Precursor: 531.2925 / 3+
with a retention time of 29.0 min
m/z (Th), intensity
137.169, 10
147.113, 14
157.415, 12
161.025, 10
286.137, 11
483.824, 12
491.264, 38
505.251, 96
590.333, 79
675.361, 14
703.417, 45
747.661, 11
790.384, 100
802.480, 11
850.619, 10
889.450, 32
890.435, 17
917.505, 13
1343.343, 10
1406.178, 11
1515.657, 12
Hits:
- RYANIGDVIVC(pam)AVK, probability 70%
Ions assigned:
| m/z | ion |
|---|---|
| 147.113 | y1 |
| 286.137 | int(IGD) |
| 491.264 | y4 |
| 505.251 | b4 |
| 590.333 | y5 |
| 675.361 | b6 |
| 703.417 | y6 |
| 790.384 | b7 |
| 802.480 | y7 |
| 889.450 | b8 |
| 917.505 | y8 |

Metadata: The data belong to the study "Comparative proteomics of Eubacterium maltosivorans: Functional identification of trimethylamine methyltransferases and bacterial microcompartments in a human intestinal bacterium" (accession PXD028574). Organism: Eubacterium maltosivorans. Cell pellets were sonicated, reduced (DTT), denatured (urea), alkylated (acrylamide), cleaned up by PAC on speedbeads, trypsin-digested overnight; peptides analysed by nanoLC-MS/MS on an Orbitrap Exploris 480. Recorded for this sample: material: cells; medium: basal medium with 2.5 g/L peptone and 2.5 g/L yeast extract; treatment: carnitine; dose: 20 mM; time: late exponential phase. enzyme=trypsin. Instrument: Orbitrap Exploris 480 (fragmentation by HCD).